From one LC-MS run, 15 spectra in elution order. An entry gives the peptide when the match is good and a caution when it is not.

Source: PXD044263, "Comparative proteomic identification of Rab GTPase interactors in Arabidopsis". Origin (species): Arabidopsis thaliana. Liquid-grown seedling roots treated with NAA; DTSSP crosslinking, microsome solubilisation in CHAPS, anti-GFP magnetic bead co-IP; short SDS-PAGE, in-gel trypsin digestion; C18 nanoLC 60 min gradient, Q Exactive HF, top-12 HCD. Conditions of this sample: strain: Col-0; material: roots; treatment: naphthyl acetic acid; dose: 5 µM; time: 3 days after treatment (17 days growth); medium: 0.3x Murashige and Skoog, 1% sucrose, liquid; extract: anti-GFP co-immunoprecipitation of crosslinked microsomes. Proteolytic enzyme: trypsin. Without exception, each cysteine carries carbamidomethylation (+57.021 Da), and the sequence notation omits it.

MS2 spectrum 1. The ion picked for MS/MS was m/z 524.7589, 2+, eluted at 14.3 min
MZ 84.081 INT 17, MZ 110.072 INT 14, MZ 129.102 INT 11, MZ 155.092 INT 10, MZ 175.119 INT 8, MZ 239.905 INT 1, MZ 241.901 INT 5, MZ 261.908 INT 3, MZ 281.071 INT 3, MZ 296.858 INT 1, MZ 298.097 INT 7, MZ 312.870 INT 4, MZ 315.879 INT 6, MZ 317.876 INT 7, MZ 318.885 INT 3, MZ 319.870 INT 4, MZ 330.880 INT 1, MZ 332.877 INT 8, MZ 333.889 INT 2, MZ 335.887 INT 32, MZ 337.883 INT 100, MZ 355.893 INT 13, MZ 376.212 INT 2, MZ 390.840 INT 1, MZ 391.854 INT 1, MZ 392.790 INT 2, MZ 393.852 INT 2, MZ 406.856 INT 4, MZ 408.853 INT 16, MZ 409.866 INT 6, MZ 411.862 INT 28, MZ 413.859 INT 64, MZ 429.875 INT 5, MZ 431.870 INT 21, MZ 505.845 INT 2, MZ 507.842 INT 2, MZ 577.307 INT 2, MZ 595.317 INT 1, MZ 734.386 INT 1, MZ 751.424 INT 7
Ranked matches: unknown
Precursor neutral mass: 1047.503 Da

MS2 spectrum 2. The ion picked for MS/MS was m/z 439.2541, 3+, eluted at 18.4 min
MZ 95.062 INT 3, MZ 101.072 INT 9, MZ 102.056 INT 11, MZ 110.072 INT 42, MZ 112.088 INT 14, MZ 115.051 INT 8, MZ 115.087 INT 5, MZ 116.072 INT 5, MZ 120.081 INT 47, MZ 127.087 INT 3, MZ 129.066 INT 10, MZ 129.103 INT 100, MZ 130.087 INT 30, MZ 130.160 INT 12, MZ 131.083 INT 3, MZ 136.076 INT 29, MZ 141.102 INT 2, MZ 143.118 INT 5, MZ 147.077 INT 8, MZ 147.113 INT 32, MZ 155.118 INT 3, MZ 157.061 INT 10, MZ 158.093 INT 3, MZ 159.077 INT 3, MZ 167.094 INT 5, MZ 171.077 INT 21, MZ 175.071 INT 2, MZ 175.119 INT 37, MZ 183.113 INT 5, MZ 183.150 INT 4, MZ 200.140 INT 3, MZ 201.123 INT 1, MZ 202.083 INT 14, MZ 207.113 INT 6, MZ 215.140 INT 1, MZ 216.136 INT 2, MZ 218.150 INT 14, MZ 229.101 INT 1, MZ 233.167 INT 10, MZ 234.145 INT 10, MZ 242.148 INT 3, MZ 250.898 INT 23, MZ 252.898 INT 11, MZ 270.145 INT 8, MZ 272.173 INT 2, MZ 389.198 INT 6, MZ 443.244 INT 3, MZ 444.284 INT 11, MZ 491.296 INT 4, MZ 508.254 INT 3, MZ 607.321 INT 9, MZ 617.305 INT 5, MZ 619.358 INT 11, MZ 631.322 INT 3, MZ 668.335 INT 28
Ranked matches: no peptide assigned
Precursor neutral mass: 1314.740 Da

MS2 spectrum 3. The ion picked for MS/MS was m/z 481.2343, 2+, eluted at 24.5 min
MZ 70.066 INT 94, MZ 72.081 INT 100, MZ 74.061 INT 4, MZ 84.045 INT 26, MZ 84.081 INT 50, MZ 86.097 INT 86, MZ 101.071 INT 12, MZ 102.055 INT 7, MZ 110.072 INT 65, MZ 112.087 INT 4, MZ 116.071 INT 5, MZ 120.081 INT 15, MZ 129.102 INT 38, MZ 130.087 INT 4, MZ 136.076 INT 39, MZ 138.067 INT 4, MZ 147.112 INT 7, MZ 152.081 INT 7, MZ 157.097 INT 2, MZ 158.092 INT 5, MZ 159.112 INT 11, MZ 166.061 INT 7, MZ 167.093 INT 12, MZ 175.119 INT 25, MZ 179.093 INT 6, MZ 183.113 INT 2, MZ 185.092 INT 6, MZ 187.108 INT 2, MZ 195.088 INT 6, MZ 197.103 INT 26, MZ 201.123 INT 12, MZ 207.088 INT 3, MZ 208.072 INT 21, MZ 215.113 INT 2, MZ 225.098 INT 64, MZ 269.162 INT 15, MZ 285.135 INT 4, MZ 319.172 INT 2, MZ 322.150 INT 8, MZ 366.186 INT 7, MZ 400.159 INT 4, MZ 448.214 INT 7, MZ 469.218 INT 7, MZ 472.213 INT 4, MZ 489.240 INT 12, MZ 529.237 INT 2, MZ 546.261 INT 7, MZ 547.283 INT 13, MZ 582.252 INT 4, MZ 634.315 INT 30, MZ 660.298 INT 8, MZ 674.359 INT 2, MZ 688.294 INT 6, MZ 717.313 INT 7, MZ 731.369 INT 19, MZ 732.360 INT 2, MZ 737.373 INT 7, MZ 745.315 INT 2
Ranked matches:
1) TEPSTAEAR - 0.35
2) something else - 0.65
Precursor neutral mass: 960.454 Da
Ion assignments: 70.066 [immonium P] | 634.315 [y6] | 84.045 [immonium E-H2O] | 175.119 [y1] | 731.369 [y7] | 547.283 [y5] | 366.186 [y7++] | 102.055 [immonium E] | 158.092 [y1-NH3] | 74.061 [a1] | 112.087 [immonium R-NH3]

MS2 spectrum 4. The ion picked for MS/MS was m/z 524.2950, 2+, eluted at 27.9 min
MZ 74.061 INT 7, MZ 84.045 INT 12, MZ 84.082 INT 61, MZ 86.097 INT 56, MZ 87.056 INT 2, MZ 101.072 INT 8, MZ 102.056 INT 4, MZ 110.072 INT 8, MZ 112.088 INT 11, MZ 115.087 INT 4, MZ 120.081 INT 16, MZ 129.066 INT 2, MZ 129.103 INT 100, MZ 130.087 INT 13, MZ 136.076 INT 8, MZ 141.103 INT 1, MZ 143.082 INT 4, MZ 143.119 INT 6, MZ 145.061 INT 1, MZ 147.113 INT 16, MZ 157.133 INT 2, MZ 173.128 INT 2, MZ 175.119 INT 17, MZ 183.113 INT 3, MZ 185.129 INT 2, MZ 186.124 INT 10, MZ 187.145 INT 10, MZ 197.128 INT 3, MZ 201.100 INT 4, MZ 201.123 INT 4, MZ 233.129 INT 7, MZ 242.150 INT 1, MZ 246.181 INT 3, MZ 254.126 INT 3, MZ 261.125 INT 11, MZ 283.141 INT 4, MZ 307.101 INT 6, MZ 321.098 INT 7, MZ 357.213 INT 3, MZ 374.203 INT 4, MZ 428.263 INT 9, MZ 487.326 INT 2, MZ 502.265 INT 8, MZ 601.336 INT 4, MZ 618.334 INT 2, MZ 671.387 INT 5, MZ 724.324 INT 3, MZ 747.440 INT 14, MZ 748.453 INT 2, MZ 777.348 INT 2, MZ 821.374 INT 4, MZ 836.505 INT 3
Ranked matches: no confident match
Precursor neutral mass: 1046.575 Da

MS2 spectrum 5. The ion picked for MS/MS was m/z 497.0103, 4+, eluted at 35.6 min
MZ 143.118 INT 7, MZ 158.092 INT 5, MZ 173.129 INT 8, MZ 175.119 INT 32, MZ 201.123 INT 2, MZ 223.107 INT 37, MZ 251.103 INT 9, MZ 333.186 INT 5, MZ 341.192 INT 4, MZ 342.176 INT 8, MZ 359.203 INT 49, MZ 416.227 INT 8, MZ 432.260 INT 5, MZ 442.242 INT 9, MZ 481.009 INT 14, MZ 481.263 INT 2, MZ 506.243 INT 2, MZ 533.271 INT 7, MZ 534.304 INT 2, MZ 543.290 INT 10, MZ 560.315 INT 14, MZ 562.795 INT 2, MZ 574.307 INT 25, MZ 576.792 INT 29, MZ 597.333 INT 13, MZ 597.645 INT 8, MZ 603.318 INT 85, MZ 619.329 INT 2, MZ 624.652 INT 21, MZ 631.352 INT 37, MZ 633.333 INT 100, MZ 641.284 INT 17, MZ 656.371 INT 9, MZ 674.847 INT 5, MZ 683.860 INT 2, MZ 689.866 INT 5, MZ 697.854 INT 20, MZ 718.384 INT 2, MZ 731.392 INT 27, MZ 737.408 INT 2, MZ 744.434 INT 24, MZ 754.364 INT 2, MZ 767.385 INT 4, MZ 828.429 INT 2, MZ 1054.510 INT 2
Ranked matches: none found
Precursor neutral mass: 1984.012 Da

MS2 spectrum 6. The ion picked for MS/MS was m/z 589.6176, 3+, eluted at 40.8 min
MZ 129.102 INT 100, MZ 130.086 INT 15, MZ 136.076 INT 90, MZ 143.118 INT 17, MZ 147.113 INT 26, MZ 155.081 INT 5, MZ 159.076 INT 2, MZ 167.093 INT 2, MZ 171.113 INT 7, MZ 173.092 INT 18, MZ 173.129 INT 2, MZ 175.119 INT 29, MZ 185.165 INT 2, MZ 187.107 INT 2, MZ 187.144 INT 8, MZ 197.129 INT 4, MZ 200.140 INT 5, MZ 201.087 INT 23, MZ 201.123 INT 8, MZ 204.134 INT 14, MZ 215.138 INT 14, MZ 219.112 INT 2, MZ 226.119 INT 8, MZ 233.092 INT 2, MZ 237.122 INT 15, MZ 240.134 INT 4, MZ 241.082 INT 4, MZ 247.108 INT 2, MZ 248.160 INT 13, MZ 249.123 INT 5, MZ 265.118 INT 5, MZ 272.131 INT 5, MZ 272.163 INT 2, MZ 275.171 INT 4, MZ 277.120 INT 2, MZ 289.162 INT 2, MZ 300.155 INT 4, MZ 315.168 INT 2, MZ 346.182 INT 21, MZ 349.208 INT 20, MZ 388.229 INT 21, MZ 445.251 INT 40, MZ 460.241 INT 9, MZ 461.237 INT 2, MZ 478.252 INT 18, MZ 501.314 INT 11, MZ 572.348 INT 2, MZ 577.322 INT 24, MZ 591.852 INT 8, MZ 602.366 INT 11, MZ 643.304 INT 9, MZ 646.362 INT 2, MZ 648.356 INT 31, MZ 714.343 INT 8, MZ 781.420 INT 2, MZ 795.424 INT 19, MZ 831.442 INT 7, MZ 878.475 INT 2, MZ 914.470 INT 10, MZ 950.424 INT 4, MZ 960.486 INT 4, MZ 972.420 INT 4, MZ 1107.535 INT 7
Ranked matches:
1) AKDEQAAEEFAVETTK - 0.99
Chemical formula: C75H119N19O30
Calculated mass: 1765.8370 Da
Precursor error: -3.4 ppm
Matched intensity: 41%
Cleavages seen: 11 of 15
Precursor neutral mass: 1765.831 Da
Residues the ladder does not order: A1-K2, E4-A6
Ion assignments: 129.102 [y1-H2O] | 648.356 [y6] | 147.113 [y1] | 577.322 [y5] | 349.208 [y3] | 795.424 [y7] | 478.252 [y4] | 130.086 [y1-NH3] | 248.160 [y2] | 643.304 [b6] | 460.241 [y4-H2O] | 714.343 [b7] | 1107.535 [y10-NH3] | 200.140 [b2] | 300.155 [int. AVE] | 972.420 [b9] | 289.162 [y5++] | 315.168 [b3]

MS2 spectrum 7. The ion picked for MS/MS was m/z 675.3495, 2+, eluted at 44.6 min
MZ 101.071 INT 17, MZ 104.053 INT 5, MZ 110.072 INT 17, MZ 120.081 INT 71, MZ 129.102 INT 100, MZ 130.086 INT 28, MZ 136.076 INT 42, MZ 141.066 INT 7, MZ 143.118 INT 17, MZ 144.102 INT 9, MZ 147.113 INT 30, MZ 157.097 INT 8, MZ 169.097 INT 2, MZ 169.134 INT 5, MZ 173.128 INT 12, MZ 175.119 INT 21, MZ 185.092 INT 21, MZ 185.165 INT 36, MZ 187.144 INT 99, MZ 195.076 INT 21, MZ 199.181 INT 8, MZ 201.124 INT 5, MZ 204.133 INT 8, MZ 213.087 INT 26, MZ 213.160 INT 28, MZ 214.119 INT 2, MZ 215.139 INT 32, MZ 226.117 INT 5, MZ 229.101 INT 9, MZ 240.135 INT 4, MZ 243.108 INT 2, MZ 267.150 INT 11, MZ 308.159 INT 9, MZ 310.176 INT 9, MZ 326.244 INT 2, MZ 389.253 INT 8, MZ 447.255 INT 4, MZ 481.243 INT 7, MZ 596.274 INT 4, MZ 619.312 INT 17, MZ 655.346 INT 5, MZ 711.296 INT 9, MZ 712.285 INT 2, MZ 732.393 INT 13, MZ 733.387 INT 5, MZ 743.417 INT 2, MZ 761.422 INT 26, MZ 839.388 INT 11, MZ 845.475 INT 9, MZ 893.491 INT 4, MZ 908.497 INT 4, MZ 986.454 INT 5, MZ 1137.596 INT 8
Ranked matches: no confident match
Precursor neutral mass: 1348.684 Da

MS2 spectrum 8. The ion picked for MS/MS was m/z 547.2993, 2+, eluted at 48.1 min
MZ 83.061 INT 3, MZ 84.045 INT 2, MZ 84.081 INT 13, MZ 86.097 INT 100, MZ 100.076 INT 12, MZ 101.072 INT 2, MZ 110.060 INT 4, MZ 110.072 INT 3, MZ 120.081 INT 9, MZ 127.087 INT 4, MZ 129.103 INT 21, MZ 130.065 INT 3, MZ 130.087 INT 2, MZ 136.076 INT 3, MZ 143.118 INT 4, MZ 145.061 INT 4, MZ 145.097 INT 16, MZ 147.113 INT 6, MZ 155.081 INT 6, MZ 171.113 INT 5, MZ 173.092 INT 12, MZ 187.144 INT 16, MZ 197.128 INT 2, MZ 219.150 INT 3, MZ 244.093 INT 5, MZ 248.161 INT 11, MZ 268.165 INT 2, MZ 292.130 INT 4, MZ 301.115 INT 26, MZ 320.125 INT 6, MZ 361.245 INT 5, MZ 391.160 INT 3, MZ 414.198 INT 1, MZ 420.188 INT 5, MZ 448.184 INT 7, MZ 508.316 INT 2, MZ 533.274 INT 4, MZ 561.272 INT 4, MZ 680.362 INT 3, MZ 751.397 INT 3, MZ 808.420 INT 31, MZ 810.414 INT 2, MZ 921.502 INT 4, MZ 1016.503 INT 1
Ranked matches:
1) ATIGVEFQTK - 0.90
Chemical formula: C49H80N12O16
Calculated mass: 1092.5815 Da
Precursor error: +2.3 ppm
Matched intensity: 65%
Cleavages seen: 5 of 9
Precursor neutral mass: 1092.584 Da
Residues the ladder does not order: A1-T2, V5-Q8
Ion assignments: 86.097 [immonium L/I] | 808.420 [y7] | 129.103 [y1-H2O] | 145.097 [a2] | 84.081 [immonium K-NH3] | 173.092 [b2] | 248.161 [y2] | 120.081 [immonium F] | 147.113 [y1] | 155.081 [b2-H2O] | 171.113 [int. IG] | 921.502 [y8] | 143.118 [int. IG-CO] | 751.397 [y6] | 101.072 [immonium Q] | 268.165 [b3-H2O] | 84.045 [immonium E-H2O] | 130.087 [y1-NH3]

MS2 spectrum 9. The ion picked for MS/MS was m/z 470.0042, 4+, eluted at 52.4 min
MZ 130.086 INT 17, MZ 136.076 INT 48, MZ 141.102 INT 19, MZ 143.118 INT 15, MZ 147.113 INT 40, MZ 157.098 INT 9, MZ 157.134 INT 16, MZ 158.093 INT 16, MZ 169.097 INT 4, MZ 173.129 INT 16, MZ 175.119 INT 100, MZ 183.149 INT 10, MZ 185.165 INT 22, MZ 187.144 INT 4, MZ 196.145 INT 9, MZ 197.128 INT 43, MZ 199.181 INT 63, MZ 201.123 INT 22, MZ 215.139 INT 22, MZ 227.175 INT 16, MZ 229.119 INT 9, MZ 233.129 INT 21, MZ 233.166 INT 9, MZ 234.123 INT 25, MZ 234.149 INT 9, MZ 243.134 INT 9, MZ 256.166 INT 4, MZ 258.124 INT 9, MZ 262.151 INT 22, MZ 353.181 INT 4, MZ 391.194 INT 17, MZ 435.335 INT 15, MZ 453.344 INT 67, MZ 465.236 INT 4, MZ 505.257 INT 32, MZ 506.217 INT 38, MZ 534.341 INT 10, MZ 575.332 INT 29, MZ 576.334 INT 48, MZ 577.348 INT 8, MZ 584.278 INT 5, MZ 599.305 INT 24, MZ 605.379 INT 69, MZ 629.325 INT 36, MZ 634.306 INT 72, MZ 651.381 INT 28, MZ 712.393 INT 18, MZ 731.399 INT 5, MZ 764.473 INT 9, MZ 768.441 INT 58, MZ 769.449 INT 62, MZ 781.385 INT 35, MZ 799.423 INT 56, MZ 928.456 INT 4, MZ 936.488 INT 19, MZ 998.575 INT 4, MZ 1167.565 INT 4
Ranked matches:
1) IIVGVVEACHSLGVMHR - 0.90
Chemical formula: C81H137N25O22S2
Calculated mass: 1875.9811 Da
Precursor error: +3.5 ppm
Matched intensity: 23%
Cleavages seen: 7 of 16
Precursor neutral mass: 1875.988 Da
Residues the ladder does not order: V3-E7, A8-C9, G13-H16
Ion assignments: 175.119 [y1] | 199.181 [a2] | 799.423 [y7] | 599.305 [y5] | 936.488 [y8] | 712.393 [y6] | 227.175 [b2] | 158.093 [y1-NH3] | 584.278 [y10++] | 256.166 [int. VGV]

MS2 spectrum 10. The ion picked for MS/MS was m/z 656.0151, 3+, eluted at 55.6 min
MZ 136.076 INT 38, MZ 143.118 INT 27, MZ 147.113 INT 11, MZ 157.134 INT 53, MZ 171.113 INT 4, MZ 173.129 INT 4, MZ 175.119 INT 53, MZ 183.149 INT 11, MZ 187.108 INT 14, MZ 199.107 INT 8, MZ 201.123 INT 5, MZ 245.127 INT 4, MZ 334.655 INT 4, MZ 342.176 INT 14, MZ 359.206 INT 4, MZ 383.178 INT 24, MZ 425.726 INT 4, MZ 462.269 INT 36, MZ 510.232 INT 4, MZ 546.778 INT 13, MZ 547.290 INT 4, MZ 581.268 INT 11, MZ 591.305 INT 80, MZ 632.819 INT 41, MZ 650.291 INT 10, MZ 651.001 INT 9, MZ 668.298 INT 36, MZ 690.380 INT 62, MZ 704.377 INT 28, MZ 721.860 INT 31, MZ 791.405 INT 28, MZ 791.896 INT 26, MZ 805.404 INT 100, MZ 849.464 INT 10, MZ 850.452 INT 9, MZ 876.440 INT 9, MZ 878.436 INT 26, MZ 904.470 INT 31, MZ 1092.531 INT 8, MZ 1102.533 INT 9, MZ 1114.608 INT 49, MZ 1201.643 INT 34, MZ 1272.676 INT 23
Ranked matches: unidentified
Precursor neutral mass: 1965.023 Da

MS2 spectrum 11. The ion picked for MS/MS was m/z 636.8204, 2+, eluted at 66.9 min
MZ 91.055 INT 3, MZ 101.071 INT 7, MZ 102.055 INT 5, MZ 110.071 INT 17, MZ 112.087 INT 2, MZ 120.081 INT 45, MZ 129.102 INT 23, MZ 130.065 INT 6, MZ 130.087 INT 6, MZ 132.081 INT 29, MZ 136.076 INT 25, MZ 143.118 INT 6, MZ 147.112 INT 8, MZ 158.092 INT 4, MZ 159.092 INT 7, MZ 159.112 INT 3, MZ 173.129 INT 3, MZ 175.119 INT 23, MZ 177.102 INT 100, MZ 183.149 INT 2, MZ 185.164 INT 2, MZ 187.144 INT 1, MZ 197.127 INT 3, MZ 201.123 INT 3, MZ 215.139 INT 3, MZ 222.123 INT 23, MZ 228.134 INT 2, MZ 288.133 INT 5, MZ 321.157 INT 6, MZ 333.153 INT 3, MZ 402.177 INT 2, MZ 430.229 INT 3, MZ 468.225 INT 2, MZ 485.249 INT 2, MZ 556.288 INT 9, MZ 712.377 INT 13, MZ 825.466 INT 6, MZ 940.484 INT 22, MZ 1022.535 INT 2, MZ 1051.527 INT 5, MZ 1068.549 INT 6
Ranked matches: no peptide assigned
Precursor neutral mass: 1271.626 Da

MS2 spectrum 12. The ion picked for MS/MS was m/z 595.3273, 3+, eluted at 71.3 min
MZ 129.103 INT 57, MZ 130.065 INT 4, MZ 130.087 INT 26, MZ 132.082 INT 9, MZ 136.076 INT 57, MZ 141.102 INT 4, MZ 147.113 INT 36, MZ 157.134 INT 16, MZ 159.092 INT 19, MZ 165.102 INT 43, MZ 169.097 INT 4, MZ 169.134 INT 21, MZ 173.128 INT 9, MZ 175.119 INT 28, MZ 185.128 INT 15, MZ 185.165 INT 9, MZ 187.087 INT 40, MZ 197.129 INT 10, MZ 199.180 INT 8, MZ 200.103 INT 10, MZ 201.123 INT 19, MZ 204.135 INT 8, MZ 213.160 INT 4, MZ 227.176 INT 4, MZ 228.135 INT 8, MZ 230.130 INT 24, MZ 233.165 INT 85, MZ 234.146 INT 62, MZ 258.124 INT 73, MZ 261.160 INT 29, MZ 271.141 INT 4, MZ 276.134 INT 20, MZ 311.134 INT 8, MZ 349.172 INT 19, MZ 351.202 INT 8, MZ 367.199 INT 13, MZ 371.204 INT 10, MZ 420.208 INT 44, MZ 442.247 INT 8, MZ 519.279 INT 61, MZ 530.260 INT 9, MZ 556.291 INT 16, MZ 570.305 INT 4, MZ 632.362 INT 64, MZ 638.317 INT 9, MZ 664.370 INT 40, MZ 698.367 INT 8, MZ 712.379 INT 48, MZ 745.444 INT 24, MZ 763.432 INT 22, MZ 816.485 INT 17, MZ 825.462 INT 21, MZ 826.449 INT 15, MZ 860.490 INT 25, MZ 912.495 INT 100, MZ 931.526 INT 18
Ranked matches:
1) AWIAQQAGAAAILVADSK - 0.99
Chemical formula: C80H130N22O24
Calculated mass: 1782.9628 Da
Precursor error: -1.5 ppm
Matched intensity: 41%
Cleavages seen: 13 of 17
Precursor neutral mass: 1782.960 Da
Residues the ladder does not order: A1-W2, A7-A10
Ion assignments: 258.124 [b2] | 632.362 [y6] | 234.146 [y2] | 519.279 [y5] | 129.103 [y1-H2O] | 420.208 [y4] | 147.113 [y1] | 130.087 [y1-NH3] | 745.444 [y7] | 230.130 [a2] | 159.092 [immonium W] | 349.172 [y3] | 816.485 [y8] | 371.204 [b3] | 200.103 [int. AGA] | 442.247 [b4] | 698.367 [b6] | 570.305 [b5] | 271.141 [int. AGAA]

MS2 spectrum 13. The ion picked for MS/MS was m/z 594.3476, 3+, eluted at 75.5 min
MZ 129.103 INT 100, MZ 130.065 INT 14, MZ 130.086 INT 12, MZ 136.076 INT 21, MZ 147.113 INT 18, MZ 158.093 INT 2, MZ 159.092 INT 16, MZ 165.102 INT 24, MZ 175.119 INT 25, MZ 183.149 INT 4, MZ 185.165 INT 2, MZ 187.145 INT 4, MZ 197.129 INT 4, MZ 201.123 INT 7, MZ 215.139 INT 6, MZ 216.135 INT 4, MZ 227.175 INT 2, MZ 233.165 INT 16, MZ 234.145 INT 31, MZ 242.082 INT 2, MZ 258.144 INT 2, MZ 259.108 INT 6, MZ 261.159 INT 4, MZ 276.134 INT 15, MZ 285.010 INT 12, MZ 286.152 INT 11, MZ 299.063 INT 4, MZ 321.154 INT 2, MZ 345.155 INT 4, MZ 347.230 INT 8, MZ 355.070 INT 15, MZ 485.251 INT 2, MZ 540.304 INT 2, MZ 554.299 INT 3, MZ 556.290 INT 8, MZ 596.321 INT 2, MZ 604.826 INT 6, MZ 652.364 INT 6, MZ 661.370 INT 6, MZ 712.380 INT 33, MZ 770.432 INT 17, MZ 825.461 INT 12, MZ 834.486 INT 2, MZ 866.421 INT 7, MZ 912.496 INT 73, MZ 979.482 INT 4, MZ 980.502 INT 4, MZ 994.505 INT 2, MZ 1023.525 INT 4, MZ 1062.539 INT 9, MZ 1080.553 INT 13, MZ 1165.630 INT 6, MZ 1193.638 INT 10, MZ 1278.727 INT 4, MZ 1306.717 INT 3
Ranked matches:
1) IKGNYRDFLLTLLSK - 0.98
Chemical formula: C83H137N21O22
Calculated mass: 1780.0247 Da
Precursor error: -2.1 ppm
Matched intensity: 39%
Cleavages seen: 8 of 14
Precursor neutral mass: 1780.021 Da
Residues the ladder does not order: G3-F8, L10-T11
Ion assignments: 129.103 [y1-H2O] | 234.145 [y2] | 136.076 [immonium Y] | 147.113 [y1] | 770.432 [y13++] | 130.086 [y1-NH3] | 825.461 [y14-H2O++] | 347.230 [y3] | 652.364 [b11-H2O++] | 661.370 [b11++] | 216.135 [y2-H2O] | 554.299 [b9++] | 834.486 [y14++] | 994.505 [b8]

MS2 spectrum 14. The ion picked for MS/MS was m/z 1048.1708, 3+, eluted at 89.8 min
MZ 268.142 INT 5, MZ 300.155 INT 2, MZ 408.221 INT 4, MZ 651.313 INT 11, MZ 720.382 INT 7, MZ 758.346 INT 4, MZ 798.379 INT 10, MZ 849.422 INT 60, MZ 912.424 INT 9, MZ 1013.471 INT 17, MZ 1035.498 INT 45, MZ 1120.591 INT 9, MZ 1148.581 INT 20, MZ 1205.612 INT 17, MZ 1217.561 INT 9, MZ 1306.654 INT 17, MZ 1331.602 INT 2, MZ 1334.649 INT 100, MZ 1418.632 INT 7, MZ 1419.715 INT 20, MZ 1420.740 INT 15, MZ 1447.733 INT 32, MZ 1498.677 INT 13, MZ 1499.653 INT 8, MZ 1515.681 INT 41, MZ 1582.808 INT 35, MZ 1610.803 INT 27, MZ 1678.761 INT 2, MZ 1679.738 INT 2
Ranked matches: unassigned
Precursor neutral mass: 3141.491 Da

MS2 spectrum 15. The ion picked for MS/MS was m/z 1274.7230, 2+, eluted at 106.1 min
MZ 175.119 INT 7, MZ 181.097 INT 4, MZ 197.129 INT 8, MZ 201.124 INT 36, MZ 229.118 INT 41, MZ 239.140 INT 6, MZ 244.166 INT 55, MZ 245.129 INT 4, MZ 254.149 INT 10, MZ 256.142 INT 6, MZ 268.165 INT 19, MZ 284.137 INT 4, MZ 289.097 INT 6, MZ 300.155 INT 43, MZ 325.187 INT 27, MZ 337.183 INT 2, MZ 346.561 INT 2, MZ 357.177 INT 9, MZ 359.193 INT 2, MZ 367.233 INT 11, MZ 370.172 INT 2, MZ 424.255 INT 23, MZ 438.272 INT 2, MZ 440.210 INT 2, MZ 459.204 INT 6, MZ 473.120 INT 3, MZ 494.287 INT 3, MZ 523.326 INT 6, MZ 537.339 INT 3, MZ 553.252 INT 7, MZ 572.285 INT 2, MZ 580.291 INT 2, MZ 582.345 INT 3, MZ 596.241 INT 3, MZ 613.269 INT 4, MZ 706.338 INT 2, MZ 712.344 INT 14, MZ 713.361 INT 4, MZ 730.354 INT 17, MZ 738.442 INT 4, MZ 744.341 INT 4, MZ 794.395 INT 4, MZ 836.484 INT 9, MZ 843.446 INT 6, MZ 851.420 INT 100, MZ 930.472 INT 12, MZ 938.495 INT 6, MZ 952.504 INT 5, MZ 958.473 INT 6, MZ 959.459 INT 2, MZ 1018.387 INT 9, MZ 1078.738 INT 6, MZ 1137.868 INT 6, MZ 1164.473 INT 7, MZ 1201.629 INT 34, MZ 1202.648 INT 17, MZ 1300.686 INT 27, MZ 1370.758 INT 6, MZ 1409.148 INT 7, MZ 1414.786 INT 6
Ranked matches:
1) DIAIGPVAVVSLLVGTLCQAVIDPK - 0.90
Chemical formula: C115H198N28O34S
Calculated mass: 2547.4346 Da
Precursor error: -1.2 ppm
Matched intensity: 48%
Cleavages seen: 8 of 24
Precursor neutral mass: 2547.431 Da
Residues the ladder does not order: D1-I2, I4-V9, V10-L13, G15-L17, C18-I22, P24-K25
Ion assignments: 244.166 [y2] | 300.155 [b3] | 229.118 [b2] | 201.124 [a2] | 1201.629 [y11] | 1300.686 [y12] | 325.187 [int. GPVA] | 268.165 [int. IGP] | 930.472 [y8] | 367.233 [int. IGPV] | 254.149 [int. GPV] | 836.484 [b9] | 459.204 [int. CQAV] | 359.193 [y3]